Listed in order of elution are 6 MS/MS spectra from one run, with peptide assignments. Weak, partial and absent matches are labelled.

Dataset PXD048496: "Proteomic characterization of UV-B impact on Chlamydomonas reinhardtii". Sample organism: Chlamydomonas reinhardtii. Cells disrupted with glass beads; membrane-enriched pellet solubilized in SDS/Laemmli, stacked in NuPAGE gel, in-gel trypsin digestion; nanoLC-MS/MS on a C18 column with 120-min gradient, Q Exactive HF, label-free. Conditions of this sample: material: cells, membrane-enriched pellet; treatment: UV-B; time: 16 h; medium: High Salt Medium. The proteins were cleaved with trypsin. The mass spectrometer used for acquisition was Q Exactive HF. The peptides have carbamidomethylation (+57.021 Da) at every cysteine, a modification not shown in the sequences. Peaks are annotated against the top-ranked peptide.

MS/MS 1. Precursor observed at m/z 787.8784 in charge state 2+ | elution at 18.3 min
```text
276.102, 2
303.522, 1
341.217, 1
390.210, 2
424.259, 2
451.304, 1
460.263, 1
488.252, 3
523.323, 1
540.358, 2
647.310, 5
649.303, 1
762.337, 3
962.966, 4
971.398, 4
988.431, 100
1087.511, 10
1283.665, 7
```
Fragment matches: y4 (390.210), y7 (647.310), y8 (762.337), y10 (988.431), y11 (1087.511), b4 (341.217), b5 (488.252), y10-NH3 (971.398), b6-CH4SO (523.323), internal GAM(+15.99) (276.102)
Peptide call: VLGAM(+15.99)VPEDAADSAGR
Confidence: high
Modifications: oxidation on M5; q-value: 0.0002; Organism: Chlamydomonas reinhardtii

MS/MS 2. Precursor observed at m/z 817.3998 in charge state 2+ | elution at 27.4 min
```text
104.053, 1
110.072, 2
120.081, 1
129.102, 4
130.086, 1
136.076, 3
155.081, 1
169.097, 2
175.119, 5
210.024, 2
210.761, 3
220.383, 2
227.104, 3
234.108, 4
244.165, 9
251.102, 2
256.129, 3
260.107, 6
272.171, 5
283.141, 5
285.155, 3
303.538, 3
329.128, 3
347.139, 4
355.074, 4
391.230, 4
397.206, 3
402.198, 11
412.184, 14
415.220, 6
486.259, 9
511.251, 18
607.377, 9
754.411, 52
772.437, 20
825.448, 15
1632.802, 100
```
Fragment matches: y2 (244.165), y7 (754.411), y8 (825.448), b2 (260.107), b3 (347.139), y1-H2O (129.102), y1-NH3 (130.086), b3-H2O (329.128), internal PGQ (283.141), internal PGQE (412.184), internal PGQEV (511.251), imm. M (104.053), imm. Y (136.076)
Peptide call: MQSYLDAAPGQEVPK
Confidence: high
Modifications: none; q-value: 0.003; Organism: Chlamydomonas reinhardtii

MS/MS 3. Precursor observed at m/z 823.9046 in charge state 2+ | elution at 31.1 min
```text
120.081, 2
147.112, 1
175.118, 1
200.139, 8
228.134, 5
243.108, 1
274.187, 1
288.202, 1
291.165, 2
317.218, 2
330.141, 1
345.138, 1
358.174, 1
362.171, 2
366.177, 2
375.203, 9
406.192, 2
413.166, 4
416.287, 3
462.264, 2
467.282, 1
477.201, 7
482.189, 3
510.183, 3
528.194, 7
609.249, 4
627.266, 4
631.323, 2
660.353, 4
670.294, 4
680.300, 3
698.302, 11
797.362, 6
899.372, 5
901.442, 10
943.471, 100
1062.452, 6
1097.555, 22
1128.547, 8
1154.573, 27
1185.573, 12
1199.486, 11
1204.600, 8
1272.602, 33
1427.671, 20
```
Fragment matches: y1 (147.112), y3 (317.218), y4 (416.287), y6 (660.353), y9 (943.471), y11 (1128.547), y12 (1185.573), y13 (1272.602), b2 (228.134), b3 (375.203), b3-NH3 (358.174), a2 (200.139), internal GGQ (243.108), internal SGGQ (330.141), internal PGEE (413.166), internal PGEED (528.194), imm. F (120.081)
Peptide call: NLFSGGQPGEEDVAVK
Confidence: very high
Modifications: none; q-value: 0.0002

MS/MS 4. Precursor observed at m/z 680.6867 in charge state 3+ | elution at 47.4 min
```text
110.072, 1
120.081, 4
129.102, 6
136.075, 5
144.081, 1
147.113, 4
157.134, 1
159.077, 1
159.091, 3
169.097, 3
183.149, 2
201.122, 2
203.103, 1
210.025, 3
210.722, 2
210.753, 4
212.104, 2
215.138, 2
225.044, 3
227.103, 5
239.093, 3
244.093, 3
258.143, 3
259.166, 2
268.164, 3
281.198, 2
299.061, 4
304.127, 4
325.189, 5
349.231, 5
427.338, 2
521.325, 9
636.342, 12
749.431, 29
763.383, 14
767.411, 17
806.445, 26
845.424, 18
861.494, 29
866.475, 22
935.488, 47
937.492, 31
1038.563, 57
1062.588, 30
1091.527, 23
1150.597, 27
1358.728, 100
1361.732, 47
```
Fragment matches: y1 (147.113), y4 (521.325), y5 (636.342), y6 (749.431), y7 (806.445), y8 (935.488), b2 (244.093), y1-H2O (129.102), imm. F (120.081), imm. Y (136.075)
Peptide call: NENKEYLTIEGLDAFRK
Confidence: high
Modifications: none; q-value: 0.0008; Organism: Chlamydomonas reinhardtii

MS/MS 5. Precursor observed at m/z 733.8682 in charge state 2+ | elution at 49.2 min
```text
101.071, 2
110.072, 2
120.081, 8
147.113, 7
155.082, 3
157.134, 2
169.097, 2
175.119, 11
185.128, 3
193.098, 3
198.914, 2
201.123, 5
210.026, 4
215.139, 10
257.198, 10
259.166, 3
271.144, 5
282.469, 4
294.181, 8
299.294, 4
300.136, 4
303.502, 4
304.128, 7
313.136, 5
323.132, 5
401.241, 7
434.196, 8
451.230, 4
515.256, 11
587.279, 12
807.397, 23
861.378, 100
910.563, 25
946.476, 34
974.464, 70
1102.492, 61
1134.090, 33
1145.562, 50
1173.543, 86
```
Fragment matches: y1 (147.113), y2 (294.181), b7 (861.378), b8 (974.464), b10 (1173.543), b10²⁺ (587.279), a10 (1145.562), imm. Q (101.071), imm. F (120.081)
Peptide call: (-17.03)-QSERDYVLQAFK
Confidence: high
Modifications: cyclisation to pyroglutamate on the N-terminus; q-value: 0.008; Organism: Chlamydomonas reinhardtii

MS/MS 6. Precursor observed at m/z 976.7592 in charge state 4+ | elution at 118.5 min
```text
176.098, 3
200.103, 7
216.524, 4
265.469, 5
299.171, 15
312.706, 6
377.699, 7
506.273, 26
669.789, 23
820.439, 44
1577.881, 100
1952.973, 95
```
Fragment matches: y4 (506.273), y7 (820.439), y14 (1577.881), b2 (200.103), b3 (299.171)
Peptide call: AQVISPVNGDPFVGM(+15.99)LETPVTSAPIVATYLSNLPAYR
Confidence: low